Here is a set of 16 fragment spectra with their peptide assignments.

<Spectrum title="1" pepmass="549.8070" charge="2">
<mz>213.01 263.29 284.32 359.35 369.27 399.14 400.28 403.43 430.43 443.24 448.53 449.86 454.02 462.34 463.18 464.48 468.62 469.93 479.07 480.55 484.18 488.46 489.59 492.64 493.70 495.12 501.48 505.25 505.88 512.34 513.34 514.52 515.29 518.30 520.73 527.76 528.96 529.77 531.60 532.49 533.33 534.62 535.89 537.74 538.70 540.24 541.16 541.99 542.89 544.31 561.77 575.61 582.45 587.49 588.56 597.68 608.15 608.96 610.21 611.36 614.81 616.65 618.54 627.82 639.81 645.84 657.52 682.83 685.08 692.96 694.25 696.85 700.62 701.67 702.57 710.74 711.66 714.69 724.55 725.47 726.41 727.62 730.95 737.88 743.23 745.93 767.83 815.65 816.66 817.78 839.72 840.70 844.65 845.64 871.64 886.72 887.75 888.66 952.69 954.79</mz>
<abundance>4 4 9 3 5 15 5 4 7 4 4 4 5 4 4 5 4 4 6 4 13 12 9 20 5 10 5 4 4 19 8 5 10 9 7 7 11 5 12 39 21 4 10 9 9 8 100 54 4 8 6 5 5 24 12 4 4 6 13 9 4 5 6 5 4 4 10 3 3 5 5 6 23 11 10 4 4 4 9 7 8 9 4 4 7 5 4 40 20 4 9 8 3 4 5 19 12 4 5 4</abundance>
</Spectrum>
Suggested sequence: DPADIVDILK 0.99
Bonds covered: 8 of 9
Annotation: b3 (284.32); b4 (399.14); b4 isotope (400.28); y4 (488.46); y9++ (492.64); b5 (512.34); b5 isotope (513.34); prec-H2O++ (541.16); y5 (587.49); y5 isotope (588.56); y6 (700.62); y6 isotope (701.67); b7 (726.41); y7 (815.65); y7 isotope (816.66); y8 (886.72); y8 isotope (887.75); b9 (952.69)

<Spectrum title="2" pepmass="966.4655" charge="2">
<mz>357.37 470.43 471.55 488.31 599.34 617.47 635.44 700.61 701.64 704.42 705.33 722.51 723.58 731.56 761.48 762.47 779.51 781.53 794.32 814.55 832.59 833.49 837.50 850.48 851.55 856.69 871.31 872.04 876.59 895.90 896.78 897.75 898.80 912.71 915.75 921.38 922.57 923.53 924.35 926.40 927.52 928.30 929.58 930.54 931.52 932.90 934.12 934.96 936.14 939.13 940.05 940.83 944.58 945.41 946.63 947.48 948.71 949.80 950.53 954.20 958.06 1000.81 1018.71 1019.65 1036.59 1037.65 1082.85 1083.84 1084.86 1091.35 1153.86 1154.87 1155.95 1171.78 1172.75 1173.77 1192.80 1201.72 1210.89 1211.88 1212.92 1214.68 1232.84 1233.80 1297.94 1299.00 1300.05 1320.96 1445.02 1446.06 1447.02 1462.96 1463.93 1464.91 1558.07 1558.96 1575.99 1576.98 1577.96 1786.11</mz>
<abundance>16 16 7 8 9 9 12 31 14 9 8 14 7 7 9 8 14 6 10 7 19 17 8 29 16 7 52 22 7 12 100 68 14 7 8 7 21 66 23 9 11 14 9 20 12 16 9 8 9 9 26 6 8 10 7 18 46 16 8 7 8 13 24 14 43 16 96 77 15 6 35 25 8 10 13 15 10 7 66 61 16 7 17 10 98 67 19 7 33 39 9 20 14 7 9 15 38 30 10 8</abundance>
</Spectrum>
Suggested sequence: AGDDEFSGADAPVTELPIK 0.99
Bonds covered: 9 of 18
Annotation: y3 (357.37); b5-H2O or y4 (470.43); b5 (488.31); b6-H2O (617.47); b6 (635.44); y6 (700.61); y6 isotope (701.64); b7-H2O (704.42); b7 (722.51); b7 isotope (723.58); b8-H2O (761.48); b8 (779.51); b9-H2O (832.59); b9 (850.48); b9 isotope (851.55); y8 (896.78); y8 isotope (897.75); b10-H2O (947.48); b11 (1036.59); b11 isotope (1037.65); y10 (1082.85); y10 isotope (1083.84); y11 (1153.86); y11 isotope (1154.87); y12 (1210.89); y12 isotope (1211.88); b13-H2O (1214.68); b13 (1232.84); b13 isotope (1233.80); y13 (1297.94); y13 isotope (1299.00); y14 (1445.02); b16 (1575.99); b16 isotope (1576.98); b18 (1786.11)

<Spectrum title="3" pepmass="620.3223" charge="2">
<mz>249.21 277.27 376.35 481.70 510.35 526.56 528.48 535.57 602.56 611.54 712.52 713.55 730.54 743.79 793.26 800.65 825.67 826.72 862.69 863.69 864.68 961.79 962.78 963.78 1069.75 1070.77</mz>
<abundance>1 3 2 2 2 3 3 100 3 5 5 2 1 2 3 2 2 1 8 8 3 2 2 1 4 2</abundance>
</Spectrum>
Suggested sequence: GIPFLTTYDGR 0.99
Bonds covered: 3 of 10
Annotation: y4 (510.35); y9-H2O++ (526.56); b5 (528.48); y9++ (535.57); b7 (730.54); y9 (1069.75); y9 isotope (1070.77)

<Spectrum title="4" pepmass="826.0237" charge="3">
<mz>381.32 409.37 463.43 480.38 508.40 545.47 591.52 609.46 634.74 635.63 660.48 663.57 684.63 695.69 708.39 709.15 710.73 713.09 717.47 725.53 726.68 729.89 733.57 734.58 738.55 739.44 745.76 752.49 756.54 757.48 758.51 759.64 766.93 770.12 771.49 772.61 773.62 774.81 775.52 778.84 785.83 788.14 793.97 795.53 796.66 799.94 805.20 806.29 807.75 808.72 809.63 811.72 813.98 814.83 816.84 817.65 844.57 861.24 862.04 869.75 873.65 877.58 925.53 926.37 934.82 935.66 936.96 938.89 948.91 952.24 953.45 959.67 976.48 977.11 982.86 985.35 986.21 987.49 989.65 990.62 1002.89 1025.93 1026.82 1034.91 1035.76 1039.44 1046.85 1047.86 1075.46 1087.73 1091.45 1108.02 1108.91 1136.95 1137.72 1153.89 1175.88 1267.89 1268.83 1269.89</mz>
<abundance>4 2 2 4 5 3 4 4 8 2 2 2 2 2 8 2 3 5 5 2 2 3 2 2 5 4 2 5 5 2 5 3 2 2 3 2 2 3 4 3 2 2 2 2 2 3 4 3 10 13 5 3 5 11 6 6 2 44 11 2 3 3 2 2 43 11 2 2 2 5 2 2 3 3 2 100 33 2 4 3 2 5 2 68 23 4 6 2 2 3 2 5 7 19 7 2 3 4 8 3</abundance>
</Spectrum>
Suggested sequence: GFGFVTFGDENSMQDAIDGM(ox)HGK 0.95
Bonds covered: 4 of 22
Annotation: b5 (508.40); b15-H2O++ (807.75); y16++ (861.24); y17++ (934.82); y18++ (985.35); y19++ (1034.91); b21++ or y21++ (1136.95)

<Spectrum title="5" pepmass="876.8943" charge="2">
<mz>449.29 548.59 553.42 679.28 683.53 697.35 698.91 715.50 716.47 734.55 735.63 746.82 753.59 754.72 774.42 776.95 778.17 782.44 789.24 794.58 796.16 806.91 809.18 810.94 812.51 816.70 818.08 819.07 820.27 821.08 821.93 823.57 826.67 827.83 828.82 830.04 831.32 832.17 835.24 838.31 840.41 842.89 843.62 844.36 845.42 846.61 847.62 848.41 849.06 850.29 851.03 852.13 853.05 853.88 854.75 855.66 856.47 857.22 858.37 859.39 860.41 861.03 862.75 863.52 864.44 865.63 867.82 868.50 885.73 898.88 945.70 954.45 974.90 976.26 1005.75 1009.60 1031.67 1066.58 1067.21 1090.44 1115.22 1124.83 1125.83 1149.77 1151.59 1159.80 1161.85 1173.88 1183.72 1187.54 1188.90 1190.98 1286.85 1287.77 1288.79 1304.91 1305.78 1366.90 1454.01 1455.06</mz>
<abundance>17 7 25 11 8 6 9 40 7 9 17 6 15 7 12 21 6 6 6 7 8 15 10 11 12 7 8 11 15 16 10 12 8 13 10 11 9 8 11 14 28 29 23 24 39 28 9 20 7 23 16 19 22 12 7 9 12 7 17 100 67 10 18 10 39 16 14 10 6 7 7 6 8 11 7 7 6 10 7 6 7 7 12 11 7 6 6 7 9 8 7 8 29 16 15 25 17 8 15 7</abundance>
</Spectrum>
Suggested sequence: NSVSSEDDEELVSNKT 0.90
Bonds covered: 2 of 15
Annotation: y4 (449.29); y12++ (683.53); prec-H2O++ (867.82); b11-H2O (1187.54)

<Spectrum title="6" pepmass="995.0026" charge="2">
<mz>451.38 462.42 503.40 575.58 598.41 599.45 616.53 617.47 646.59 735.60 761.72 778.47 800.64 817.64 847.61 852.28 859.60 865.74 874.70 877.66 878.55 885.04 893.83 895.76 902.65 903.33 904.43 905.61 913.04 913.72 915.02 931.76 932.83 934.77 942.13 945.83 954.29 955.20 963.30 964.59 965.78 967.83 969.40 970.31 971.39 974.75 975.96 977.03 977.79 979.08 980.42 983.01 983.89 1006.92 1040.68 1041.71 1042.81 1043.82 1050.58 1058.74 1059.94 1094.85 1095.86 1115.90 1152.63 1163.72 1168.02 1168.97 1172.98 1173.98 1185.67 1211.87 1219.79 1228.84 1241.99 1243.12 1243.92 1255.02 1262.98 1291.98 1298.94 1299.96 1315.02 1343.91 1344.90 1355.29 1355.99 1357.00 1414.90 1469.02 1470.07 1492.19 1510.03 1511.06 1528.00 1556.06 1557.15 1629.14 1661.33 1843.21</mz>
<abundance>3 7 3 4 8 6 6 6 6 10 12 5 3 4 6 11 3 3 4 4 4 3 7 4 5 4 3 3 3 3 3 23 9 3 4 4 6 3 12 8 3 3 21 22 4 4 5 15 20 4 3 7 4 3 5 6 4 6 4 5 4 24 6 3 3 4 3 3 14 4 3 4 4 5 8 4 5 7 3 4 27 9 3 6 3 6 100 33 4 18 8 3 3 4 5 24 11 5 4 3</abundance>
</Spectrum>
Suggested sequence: ANTFSIGGM(ox)YGLDALTTIK 0.99
Bonds covered: 15 of 18
Annotation: b5-H2O (503.40); y5 (575.58); b6-H2O (616.53); b6-NH3 (617.47); y6 (646.59); y7 (761.72); y16++ (852.28); y8 (874.70); b9-H2O (877.66); b9 (895.76); y9-H2O (913.72); y9 (931.76); y9 isotope (932.83); b10-H2O (1040.68); b10-NH3 (1041.71); b10-NH3 isotope (1042.81); b10 (1058.74); y10 (1094.85); y10 isotope (1095.86); b12-NH3 (1211.87); b12 (1228.84); y11 (1241.99); y11 isotope (1243.12); y12 (1298.94); y12 isotope (1299.96); b13 (1343.91); b13 isotope (1344.90); y13 (1355.99); y13 isotope (1357.00); b14 (1414.90); y14 (1469.02); y14 isotope (1470.07); b15-H2O (1510.03); b15 (1528.00); y15 (1556.06); y15 isotope (1557.15); b16 (1629.14); b18 (1843.21)

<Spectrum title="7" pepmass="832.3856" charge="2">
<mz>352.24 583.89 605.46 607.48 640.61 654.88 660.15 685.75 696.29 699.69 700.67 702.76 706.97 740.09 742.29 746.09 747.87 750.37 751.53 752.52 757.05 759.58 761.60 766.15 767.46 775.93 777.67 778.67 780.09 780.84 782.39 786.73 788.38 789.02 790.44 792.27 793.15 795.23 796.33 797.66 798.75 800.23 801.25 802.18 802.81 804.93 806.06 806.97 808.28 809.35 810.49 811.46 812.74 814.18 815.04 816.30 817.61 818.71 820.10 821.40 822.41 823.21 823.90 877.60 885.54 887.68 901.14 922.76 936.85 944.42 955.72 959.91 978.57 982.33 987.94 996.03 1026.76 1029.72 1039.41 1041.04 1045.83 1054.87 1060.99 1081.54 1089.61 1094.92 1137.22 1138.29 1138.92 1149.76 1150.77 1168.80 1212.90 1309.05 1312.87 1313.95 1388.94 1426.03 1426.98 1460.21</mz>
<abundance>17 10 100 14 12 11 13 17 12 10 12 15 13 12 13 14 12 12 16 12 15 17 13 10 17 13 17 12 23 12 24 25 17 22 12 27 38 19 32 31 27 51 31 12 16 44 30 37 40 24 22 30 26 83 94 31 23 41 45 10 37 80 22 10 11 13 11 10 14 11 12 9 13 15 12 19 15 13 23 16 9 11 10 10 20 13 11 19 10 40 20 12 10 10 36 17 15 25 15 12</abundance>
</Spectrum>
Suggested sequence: THLYGWESDEAVEK 0.90
Bonds covered: 6 of 13
Annotation: b3 (352.24); y7-H2O or b13++ (759.58); y7 (777.67); prec-H2O++ (823.21); b7 (887.68); b9 (1089.61); y10 (1149.76); y10 isotope (1150.77); y11 (1312.87); y11 isotope (1313.95); b12 (1388.94); y12 (1426.03); y12 isotope (1426.98)

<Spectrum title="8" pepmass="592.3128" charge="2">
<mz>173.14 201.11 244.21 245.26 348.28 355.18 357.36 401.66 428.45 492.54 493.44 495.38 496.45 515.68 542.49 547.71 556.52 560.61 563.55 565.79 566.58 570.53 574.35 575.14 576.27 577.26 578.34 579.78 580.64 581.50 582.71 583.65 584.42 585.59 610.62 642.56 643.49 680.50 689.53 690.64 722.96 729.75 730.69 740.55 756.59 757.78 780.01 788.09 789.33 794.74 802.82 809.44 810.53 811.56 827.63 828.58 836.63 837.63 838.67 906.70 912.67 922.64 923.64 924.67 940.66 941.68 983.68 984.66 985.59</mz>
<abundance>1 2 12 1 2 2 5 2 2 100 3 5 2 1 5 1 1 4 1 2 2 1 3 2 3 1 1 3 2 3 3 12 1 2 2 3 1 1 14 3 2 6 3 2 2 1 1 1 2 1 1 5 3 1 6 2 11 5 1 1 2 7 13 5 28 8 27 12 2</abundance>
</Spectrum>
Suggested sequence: SIFM(ox)FNALPK 0.99
Bonds covered: 6 of 9
Annotation: y2 (244.21); y3 (357.36); y8++ (492.54); b4 (495.38); b4 isotope (496.45); y5 (542.49); prec-H2O++ (583.65); b5 (642.56); b5 isotope (643.49); y6 (689.53); y6 isotope (690.64); b7-H2O (809.44); b7 (827.63); b7 isotope (828.58); y7 (836.63); y7 isotope (837.63); b8-H2O (922.64); b8-NH3 (923.64); b8-NH3 isotope (924.67); b8 (940.66); b8 isotope (941.68); y8 (983.68); y8 isotope (984.66)

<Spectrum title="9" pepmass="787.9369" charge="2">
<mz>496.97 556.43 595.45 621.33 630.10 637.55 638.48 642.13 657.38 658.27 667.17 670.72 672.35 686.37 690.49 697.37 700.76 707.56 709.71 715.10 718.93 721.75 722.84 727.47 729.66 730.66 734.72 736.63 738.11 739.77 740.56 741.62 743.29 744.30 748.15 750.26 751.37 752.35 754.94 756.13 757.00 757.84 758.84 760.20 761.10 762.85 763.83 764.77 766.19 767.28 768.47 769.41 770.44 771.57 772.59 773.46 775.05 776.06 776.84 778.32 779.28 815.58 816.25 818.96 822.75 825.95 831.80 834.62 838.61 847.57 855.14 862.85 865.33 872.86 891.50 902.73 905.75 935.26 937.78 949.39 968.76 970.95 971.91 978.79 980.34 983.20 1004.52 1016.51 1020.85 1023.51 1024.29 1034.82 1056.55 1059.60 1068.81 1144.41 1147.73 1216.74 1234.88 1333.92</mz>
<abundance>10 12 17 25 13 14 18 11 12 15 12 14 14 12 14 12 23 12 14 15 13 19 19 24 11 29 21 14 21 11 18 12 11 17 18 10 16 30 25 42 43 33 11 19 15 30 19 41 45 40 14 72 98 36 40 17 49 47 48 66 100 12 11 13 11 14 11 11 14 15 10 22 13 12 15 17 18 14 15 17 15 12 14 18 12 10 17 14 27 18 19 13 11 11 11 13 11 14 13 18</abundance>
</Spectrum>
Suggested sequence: KIVSLESEVDSLQK 0.90
Bonds covered: 1 of 13
Annotation: prec-H2O++ (779.28); y10 (1147.73)

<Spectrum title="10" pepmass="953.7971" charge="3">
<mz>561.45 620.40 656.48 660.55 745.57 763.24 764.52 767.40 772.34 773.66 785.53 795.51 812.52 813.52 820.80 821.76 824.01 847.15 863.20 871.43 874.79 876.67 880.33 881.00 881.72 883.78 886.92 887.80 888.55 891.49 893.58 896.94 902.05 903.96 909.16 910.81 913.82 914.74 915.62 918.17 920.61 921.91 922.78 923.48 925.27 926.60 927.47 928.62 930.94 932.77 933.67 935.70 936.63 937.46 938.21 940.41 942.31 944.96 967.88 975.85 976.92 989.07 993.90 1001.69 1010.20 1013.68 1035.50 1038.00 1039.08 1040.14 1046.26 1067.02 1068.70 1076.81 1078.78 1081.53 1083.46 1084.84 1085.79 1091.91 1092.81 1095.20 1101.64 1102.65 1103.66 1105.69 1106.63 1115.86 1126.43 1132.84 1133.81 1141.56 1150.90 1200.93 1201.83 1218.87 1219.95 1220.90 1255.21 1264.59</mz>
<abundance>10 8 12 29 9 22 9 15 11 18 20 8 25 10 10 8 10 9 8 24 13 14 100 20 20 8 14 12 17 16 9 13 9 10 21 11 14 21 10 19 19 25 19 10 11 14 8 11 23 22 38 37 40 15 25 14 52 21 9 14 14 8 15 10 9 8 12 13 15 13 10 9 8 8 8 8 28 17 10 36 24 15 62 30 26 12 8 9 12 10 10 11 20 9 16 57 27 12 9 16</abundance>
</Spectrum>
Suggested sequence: APADSTLEQSTPEQSVDQTTIVDLGEK 0.90
Bonds covered: 7 of 26
Annotation: y5 (561.45); b7 (656.48); y6 (660.55); y7 (773.66); b8 (785.53); y16++ (880.33); b21-H2O++ (1091.91); b11 (1101.64); y11 (1218.87); y11 isotope (1219.95)

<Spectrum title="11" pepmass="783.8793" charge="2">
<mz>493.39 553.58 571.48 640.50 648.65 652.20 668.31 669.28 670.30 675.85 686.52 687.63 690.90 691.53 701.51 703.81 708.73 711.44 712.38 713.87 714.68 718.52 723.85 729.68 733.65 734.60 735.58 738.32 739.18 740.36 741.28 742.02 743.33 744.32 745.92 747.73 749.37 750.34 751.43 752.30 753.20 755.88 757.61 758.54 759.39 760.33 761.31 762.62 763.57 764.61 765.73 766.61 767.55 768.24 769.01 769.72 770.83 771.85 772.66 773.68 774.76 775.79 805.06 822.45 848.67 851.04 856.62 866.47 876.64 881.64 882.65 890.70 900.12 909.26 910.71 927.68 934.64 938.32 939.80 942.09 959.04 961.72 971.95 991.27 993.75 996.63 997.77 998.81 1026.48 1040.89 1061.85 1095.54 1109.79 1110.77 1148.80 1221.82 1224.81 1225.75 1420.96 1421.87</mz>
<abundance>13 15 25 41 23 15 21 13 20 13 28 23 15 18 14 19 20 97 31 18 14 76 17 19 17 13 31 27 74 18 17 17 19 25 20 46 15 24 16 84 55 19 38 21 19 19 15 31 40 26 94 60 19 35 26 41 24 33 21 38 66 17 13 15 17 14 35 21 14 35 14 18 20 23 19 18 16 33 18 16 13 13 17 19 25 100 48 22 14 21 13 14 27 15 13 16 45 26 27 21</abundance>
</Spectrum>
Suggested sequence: VSGVDIDVAAM(ox)M(ox)AQK 0.99
Bonds covered: 7 of 14
Annotation: y4 (493.39); b6 (571.48); y5 (640.50); b7 (686.52); y6 (711.44); y6 isotope (712.38); prec-H2O++ (774.76); b9 (856.62); y8 (881.64); y8 isotope (882.65); b10 (927.68); y9 (996.63); y9 isotope (997.77); y10 (1109.79); y10 isotope (1110.77); y11 (1224.81); y11 isotope (1225.75)

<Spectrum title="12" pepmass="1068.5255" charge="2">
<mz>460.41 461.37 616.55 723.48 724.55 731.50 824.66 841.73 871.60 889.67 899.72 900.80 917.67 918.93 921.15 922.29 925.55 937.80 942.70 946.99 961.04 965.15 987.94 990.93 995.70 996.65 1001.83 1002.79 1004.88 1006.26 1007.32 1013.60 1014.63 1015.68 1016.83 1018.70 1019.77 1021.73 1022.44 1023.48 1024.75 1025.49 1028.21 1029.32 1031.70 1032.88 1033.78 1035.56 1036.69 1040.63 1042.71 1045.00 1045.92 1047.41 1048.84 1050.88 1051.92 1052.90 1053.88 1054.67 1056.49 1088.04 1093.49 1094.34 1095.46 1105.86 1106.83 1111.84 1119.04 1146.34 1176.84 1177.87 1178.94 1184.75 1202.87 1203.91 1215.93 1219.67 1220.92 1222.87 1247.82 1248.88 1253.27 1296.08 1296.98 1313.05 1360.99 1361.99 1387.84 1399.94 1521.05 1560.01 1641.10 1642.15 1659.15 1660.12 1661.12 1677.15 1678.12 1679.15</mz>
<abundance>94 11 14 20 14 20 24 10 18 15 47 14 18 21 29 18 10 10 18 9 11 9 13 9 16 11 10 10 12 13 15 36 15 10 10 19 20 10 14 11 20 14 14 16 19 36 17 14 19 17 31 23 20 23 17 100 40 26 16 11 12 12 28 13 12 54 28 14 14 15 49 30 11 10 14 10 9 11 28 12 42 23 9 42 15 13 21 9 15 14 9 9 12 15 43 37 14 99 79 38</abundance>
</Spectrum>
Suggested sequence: SLATSASSALAASTWDGVPSEK 0.99
Bonds covered: 10 of 21
Annotation: y4 or b5 (460.41); y6 (616.55); y7 (731.50); b10-H2O (871.60); b10 (889.67); y8-H2O (899.72); y8-H2O isotope (900.80); y8 (917.67); b11-H2O (942.70); y9 (1018.70); y21++ (1025.49); b12 (1031.70); y10 (1105.86); y10 isotope (1106.83); y11 (1176.84); y11 isotope (1177.87); y12 (1247.82); y12 isotope (1248.88); y13 (1360.99); y13 isotope (1361.99); b15-H2O (1387.84); b16 (1521.05); b17-H2O (1560.01); y17 (1677.15); y17 isotope (1678.12)

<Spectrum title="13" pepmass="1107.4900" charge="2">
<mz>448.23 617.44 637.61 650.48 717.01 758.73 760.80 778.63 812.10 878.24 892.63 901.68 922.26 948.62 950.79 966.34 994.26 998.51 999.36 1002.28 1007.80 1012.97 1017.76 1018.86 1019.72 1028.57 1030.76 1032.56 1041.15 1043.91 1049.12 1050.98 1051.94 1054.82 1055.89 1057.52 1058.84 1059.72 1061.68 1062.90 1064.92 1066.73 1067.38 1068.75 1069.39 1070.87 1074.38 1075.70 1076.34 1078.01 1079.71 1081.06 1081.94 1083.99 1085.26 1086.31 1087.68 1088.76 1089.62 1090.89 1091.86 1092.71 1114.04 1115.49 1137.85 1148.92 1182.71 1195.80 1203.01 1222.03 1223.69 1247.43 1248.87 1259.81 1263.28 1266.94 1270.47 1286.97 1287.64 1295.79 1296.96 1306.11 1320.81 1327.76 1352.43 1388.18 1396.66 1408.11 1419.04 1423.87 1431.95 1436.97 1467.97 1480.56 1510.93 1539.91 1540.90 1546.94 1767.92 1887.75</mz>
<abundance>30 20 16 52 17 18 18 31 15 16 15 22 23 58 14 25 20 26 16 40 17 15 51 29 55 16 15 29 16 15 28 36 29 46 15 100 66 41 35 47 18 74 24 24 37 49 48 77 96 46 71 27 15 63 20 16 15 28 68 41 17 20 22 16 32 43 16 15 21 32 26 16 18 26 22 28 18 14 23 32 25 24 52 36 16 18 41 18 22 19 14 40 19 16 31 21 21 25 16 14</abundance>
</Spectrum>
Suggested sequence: ISQDM(ox)LSQM(ox)EAGLQSDGESR 0.99
Bonds covered: 9 of 19
Annotation: y6 (650.48); y7 (778.63); b8-H2O (901.68); y9 (948.62); y18++ (1007.80); y10 (1019.72); b9 (1066.73); y11 (1148.92); b10 (1195.80); y12 (1295.79); y12 isotope (1296.96); y13 (1423.87); b13 (1436.97); y14 (1510.93); b14-H2O (1546.94)

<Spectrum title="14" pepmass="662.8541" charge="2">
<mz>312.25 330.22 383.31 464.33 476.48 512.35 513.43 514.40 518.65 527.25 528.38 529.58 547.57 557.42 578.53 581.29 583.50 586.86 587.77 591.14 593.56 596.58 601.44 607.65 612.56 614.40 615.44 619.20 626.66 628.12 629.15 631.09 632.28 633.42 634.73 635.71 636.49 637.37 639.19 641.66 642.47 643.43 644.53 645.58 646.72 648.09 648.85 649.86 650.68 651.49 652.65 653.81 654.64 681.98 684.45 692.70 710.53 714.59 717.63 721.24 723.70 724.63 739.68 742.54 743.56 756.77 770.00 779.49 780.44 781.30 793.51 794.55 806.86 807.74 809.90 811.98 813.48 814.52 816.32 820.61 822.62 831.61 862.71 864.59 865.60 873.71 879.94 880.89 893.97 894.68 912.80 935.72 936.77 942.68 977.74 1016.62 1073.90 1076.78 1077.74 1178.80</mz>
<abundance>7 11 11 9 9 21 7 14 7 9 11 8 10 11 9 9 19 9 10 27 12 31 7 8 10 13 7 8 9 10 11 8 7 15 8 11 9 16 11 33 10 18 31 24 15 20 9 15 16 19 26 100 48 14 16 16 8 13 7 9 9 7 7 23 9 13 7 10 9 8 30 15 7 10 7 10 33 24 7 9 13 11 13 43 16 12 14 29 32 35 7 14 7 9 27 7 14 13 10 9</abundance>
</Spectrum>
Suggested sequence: FTVLATVESETK 0.99
Bonds covered: 8 of 11
Annotation: b3-H2O (330.22); y4 (464.33); b5-H2O (514.40); y5 (593.56); b6 (633.42); prec-H2O++ (653.81); y6 (692.70); b7-H2O (714.59); y7 (793.51); y7 isotope (794.55); y8 (864.59); y8 isotope (865.60); y9 (977.74); y10 (1076.78); b11 (1178.80)

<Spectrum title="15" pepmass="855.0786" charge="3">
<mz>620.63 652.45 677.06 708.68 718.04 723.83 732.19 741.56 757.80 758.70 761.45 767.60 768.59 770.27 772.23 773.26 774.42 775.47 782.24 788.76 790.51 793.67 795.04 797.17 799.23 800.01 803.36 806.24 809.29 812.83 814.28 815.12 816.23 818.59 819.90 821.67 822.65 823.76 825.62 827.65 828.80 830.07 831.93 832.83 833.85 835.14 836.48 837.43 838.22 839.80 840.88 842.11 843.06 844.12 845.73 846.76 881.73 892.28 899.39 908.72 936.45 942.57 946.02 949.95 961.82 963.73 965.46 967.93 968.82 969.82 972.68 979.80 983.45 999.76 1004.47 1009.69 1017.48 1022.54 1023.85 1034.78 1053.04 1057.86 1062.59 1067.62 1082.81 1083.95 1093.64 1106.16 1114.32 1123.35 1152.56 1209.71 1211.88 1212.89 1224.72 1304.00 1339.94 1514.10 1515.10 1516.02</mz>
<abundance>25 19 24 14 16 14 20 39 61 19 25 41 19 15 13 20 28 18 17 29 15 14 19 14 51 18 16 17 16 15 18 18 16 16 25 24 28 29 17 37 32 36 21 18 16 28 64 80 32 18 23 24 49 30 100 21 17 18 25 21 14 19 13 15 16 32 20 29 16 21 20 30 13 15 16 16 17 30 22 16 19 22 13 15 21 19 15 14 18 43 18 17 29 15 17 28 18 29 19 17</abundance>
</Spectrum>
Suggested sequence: YRPSAWM(ox)TSQQEDLSFTSATLK 0.99
Bonds covered: 9 of 21
Annotation: y6 (620.63); b11++ (677.06); b12++ (741.56); b6 (761.45); y7 (767.60); y7 isotope (768.59); b13++ (799.23); b15++ (899.39); b7 (908.72); b16-H2O++ (963.73); y9 (967.93); y9 isotope (968.82); b16++ (972.68); b8 (1009.69); y10 (1082.81); y11 (1211.88); y11 isotope (1212.89); b10 (1224.72); y12 (1339.94)

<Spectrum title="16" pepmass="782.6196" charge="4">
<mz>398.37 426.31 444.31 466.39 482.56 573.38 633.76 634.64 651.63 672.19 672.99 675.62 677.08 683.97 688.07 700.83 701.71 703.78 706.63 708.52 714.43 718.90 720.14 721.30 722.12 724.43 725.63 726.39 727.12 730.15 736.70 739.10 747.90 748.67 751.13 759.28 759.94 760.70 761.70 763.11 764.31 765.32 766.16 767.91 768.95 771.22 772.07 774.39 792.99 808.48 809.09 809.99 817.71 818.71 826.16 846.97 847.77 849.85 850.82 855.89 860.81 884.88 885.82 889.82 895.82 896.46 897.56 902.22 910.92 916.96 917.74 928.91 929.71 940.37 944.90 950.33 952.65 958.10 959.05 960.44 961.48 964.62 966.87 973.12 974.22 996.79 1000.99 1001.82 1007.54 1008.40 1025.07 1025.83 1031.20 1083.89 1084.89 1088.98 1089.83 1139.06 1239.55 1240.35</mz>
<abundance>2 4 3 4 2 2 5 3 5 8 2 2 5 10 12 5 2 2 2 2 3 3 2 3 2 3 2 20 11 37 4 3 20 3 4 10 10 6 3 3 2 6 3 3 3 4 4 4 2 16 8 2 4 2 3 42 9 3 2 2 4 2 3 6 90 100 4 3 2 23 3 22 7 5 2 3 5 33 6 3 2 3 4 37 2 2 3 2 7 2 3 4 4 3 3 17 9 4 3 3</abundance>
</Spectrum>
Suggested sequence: AGESVFDFVYDEADEDTFKPVDGKPPPR 0.90
Bonds covered: 6 of 27
Annotation: b5 (444.31); y4 (466.39); y19+++ (726.39); y20+++ (759.28); y21+++ (808.48); b16++ or y23+++ (895.82); y24+++ (928.91); y19++ (1088.98)

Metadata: This one is from Selaginella moellendorffii. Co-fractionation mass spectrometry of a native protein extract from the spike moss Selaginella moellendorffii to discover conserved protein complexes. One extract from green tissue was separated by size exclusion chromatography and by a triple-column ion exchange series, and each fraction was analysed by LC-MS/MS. Protein digestion was performed with trypsin. Mass spectrometer: Orbitrap Fusion Lumos. Expect fragment mass errors of up to 0.5 m/z.